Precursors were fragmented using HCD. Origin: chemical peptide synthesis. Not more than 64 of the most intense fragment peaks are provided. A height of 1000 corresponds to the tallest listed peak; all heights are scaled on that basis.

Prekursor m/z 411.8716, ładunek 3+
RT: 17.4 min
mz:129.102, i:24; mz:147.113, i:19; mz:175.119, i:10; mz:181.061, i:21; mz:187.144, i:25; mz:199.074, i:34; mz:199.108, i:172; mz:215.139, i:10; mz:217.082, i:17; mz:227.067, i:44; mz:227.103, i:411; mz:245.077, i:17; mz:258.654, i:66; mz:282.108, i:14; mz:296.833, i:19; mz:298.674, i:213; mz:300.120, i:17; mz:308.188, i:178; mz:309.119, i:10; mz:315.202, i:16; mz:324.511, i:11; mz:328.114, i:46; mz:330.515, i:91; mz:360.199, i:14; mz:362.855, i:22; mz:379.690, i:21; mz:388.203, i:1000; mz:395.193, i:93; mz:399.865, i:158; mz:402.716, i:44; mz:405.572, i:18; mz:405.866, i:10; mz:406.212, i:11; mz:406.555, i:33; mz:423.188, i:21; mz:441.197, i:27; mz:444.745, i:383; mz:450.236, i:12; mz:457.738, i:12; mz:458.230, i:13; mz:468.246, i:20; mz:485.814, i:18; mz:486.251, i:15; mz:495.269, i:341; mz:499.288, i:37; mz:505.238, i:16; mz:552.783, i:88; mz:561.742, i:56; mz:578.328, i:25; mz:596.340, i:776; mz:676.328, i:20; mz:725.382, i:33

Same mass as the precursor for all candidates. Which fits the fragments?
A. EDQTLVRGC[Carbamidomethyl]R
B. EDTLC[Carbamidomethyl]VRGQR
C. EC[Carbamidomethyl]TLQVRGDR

(B)
The number of matched b and y ions is 5 for A, 9 for B and 2 for C.

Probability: 0.99
Identified fragments:
| m/z | ion |
|---|---|
| 175.119 | y1 |
| 360.199 | y3 |
| 258.654 | y4++ |
| 308.188 | y5++ |
| 388.203 | y6++ |
| 444.745 | y7++ |
| 296.833 | y7+++ |
| 495.269 | y8++ |
| 330.515 | y8+++ |
| 552.783 | y9++ |
| 245.077 | b2 |
| 379.690 | y6-NH3++ |
| 227.067 | b2-H2O |
| 328.114 | b3-H2O |
| 441.197 | b4-H2O |
| 217.082 | a2 |
| 405.866 | parent-H2O+++ |
| 187.144 | internal TL-CO |
| 215.139 | internal TL |